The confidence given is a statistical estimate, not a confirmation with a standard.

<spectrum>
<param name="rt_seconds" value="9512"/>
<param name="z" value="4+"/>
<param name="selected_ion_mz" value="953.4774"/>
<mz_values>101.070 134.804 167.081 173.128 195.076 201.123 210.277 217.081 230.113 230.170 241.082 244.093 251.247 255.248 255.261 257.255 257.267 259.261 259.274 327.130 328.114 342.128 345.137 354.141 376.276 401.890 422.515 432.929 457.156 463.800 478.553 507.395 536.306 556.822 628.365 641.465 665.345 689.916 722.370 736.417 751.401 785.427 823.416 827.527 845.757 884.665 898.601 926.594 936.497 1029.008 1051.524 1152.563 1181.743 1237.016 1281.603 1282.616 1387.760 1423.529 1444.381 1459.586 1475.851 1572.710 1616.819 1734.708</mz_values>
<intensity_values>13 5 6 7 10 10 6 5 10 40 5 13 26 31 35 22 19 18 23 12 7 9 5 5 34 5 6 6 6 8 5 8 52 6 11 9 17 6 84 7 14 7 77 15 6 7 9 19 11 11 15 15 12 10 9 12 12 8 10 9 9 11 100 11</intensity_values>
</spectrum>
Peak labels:
  376.276 y1 +K[TMT6plex]
  536.306 y2 +C[Carbamidomethyl]
  665.345 y3 +E
  722.370 y4 +G
  823.416 y5 +T
  936.497 y6 +I
  1051.524 y7 +D
  1152.563 y8 +T
  1281.603 y9 +E
  827.527 b6
  926.594 b7 +V
  463.800 b7 2+
  628.365 b10 2+ +QNS
  751.401 b12 2+ +MD
  1616.819 b13 +D
  1029.008 b17-NH3 2+
  898.601 a7
  173.128 internal LS-CO
  201.123 internal LS
  217.081 internal TD
  230.113 internal TQ
  244.093 internal QD
  327.130 internal TQD-H2O
  345.137 internal TQD
  101.070 imm. Q
  230.170 tag ion
  1282.616 y9 iso1
Peptide matches: {"[TMT6plex]-RGILSAVQNSMDDLTQDQTVQETDITGEC[Carbamidomethyl]K[TMT6plex]": "90%"}
Chemical formula: C151[13C]8H266N42[15N]2O59S2 | Monoisotopic mass: 3809.8817 Da | Precursor error: -0.3 ppm | Explained intensity: 61% | Cleavages seen: 14 of 29 | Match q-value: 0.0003 | Measured neutral mass: 3809.880 Da | Residues whose order the peaks leave open: R1-A6, Q8-S10, M11-D12, L14-Q21

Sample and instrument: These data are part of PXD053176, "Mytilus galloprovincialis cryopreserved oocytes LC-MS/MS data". The specimen is from Mytilus galloprovincialis. Protein extraction, acetone precipitation, TCEP reduction, iodoacetamide alkylation, trypsin digestion, TMT10plex labelling, multiplexing and pre-fractionation into 8 fractions; LC-ESI-MS/MS on an LTQ Orbitrap Elite. Sample details: material: oocytes; multiplexed conditions: seawater control, DMSO 1.5 M, ethylene glycol 1.5 M, each cryoprotectant with flash freezing or monitored slow freezing; fraction: 4. The protein sample was treated with trypsin for digestion. Run on LTQ Orbitrap Elite.